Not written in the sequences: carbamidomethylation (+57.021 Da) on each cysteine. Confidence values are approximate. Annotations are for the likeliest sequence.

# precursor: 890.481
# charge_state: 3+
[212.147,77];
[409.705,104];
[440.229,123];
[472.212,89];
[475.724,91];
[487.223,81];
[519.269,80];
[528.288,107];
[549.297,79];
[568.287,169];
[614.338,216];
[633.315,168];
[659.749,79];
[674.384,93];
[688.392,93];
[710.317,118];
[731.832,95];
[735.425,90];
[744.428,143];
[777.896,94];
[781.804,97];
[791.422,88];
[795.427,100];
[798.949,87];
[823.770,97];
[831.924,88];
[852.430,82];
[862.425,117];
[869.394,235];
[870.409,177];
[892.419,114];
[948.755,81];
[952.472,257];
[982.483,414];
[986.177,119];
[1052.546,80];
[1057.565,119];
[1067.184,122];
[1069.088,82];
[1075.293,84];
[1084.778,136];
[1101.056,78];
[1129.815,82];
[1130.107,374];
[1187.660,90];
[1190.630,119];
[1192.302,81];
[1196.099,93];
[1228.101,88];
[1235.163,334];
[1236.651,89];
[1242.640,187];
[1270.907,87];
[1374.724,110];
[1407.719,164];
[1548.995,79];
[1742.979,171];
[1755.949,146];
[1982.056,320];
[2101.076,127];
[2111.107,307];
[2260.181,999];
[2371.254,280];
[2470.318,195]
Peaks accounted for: 440.229 [y3], 568.287 [y4], 791.422 [y12-H2O++], 869.394 [y6], 982.483 [y7], 1130.107 [y17++], 1235.163 [y19++], 1242.640 [y9], 1755.949 [y13]
Peptide call: SLPIFEVQRPFLFLLWDQQHR
Conf.: 0.90
Alternative assignments: none
Chemical formula: C128H189N33O30
Backbone bonds with an ion: 8 of 20
Protein match: Plasma protease C1 inhibitor (Serping1, P97290)
Neutral mass: 2668.421 Da
Residues the ladder does not order: S1-L2, P3-I4, F5-Q8, R9-L12, F13-L14, W16-D17, Q19-R21

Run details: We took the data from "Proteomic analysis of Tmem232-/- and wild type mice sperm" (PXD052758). Sampled organism(s): Mus musculus. Sample details: material: sperm from caudal epididymis; time: 8 weeks old; multiplexed genotypes: Tmem232 knockout and wild type. Digestion: trypsin. Source instrument: timsTOF Pro. Fragments with a clear isotope pattern were recalculated as singly charged ions.